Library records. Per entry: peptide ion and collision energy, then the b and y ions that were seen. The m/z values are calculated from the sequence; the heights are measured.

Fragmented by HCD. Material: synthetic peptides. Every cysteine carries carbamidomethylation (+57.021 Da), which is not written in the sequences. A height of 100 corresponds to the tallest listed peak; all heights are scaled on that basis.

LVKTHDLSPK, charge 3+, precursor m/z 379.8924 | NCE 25
147.1128=5% "y1"
213.1598=13% "b2"
244.1656=20% "y2"
290.1843=4% "b5²⁺"
331.1976=8% "y3"
347.6978=9% "b6²⁺"
348.6874=6% "y6²⁺"
399.2112=13% "y7²⁺"
404.2398=2% "b7²⁺"
444.2816=14% "y4"
447.7558=7% "b8²⁺"
463.2587=100% "y8²⁺"
496.2822=2% "b9²⁺"
512.7929=76% "y9²⁺"
559.3086=14% "y5"
694.3882=3% "b6"
696.3675=12% "y6"
797.4152=28% "y7"
894.5043=2% "b8"

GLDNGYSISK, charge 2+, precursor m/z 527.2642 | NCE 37
147.1128=23% "y1"
171.1128=82% "b2"
234.1448=100% "y2"
286.1397=17% "b3"
347.2289=32% "y3"
400.1827=2% "b4"
434.2609=68% "y4"
457.2041=1% "b5"
597.3243=18% "y5"
654.3457=44% "y6"
768.3887=32% "y7"
883.4156=60% "y8"

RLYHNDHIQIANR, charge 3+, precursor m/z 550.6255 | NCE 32
175.1190=13% "y1"
270.1924=1% "b2"
285.6610=4% "b4²⁺"
289.1619=4% "y2"
342.6824=8% "b5²⁺"
357.7165=1% "y6²⁺"
360.1990=15% "y3"
400.1959=28% "b6²⁺"
426.2459=17% "y7²⁺"
433.2558=5% "b3"
468.7254=72% "b7²⁺"
473.2831=30% "y4"
483.7594=3% "y8²⁺"
525.2674=17% "b8²⁺"
540.7809=3% "y9²⁺"
570.3147=12% "b4"
589.2967=25% "b9²⁺"
601.3416=100% "y5"
609.3104=4% "y10²⁺"
645.8387=6% "b10²⁺"
681.3573=3% "b11²⁺"
684.3576=8% "b5"
690.8420=2% "y11²⁺"
714.4257=48% "y6"
738.3787=4% "b12²⁺"
747.3840=4% "y12²⁺"
799.3846=49% "b6"
851.4846=11% "y7"
936.4435=14% "b7"
966.5115=5% "y8"
1049.5276=2% "b8"
1080.5544=3% "y9"

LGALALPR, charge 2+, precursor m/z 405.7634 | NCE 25
171.1128=41% "b2"
175.1190=3% "y1"
242.1499=50% "b3"
272.1717=14% "y2"
285.1921=7% "y5²⁺"
320.7107=2% "y6²⁺"
355.2340=4% "b4"
385.2558=27% "y3"
426.2711=5% "b5"
456.2929=100% "y4"
569.3770=44% "y5"
640.4141=32% "y6"
697.4355=73% "y7"

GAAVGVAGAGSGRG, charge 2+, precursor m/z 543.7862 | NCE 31
129.0659=7% "b2"
200.1030=49% "b3"
289.1619=3% "y3"
299.1714=12% "b4"
316.6592=1% "y8²⁺"
356.1928=21% "b5"
376.1939=3% "y4"
433.2154=18% "y5"
444.2383=3% "y11²⁺"
455.2613=8% "b6"
504.2525=10% "y6"
526.2984=4% "b7"
561.2739=66% "y7"
583.3198=1% "b8"
632.3110=88% "y8"
731.3795=19% "y9"
788.4009=100% "y10"
887.4694=9% "y11"
958.5065=1% "y12"

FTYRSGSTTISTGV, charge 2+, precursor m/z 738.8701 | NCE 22
118.0863=3% "y1"
175.1077=22% "y2"
249.1234=5% "b2"
276.1554=56% "y3"
363.1874=80% "y4"
476.2715=12% "y5"
501.2380=11% "b9²⁺"
557.7800=21% "b10²⁺"
568.2878=9% "b4"
601.2960=22% "b11²⁺"
651.8199=11% "b12²⁺"
655.3198=3% "b5"
678.3668=3% "y7"
680.3306=19% "b13²⁺"
712.3413=8% "b6"
765.3989=1% "y8"
799.3734=5% "b7"
822.4203=1% "y9"
900.4210=10% "b8"
909.4524=2% "y10"
1001.4687=25% "b9"
1065.5535=2% "y11"
1114.5527=100% "b10"
1201.5848=42% "b11"
1228.6168=4% "y12"
1302.6324=7% "b12"
1359.6539=3% "b13"

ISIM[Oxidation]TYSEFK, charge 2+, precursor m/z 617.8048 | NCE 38
147.1128=39% "y1"
201.1234=70% "b2"
294.1812=100% "y2"
314.2074=6% "b3"
337.1632=1% "y5²⁺"
423.2238=20% "y3"
461.2048=2% "y7²⁺"
461.2428=3% "b4"
510.2558=74% "y4"
517.7468=2% "y8²⁺"
673.3192=52% "y5"
774.3668=79% "y6"
921.4022=52% "y7"
1034.4863=6% "y8"
1121.5183=17% "y9"